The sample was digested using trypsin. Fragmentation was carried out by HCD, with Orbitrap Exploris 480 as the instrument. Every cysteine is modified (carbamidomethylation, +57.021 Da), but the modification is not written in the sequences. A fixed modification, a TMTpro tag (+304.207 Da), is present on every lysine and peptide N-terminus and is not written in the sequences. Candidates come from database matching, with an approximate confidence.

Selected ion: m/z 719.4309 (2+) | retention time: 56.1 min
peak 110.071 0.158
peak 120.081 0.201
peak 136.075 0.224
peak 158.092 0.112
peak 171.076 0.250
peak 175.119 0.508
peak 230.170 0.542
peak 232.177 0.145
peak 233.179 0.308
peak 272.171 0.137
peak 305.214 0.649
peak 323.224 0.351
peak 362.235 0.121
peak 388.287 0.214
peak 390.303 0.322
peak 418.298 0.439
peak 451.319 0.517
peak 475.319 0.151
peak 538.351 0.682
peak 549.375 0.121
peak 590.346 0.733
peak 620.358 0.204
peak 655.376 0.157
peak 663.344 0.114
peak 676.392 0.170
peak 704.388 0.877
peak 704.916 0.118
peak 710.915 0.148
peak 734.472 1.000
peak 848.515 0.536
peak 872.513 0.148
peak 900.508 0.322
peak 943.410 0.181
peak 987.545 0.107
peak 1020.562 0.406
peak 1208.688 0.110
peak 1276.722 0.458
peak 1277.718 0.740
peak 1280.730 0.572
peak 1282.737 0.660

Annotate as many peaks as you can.
m/z 451.319: y1+
m/z 538.351: y2+
m/z 734.472: y4+
m/z 848.515: y5+
m/z 1020.562: y7+
m/z 418.298: b1+
m/z 475.319: b2+
m/z 590.346: b3+
m/z 704.388: b4+
m/z 900.508: b6+
m/z 987.545: b7+
m/z 390.303: a1+
m/z 676.392: a4+
m/z 872.513: a6+
m/z 710.915: prec-NH3++
m/z 305.214: intact tag

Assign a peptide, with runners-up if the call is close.
* LGN(deam)NPVSK (confidence 0.99)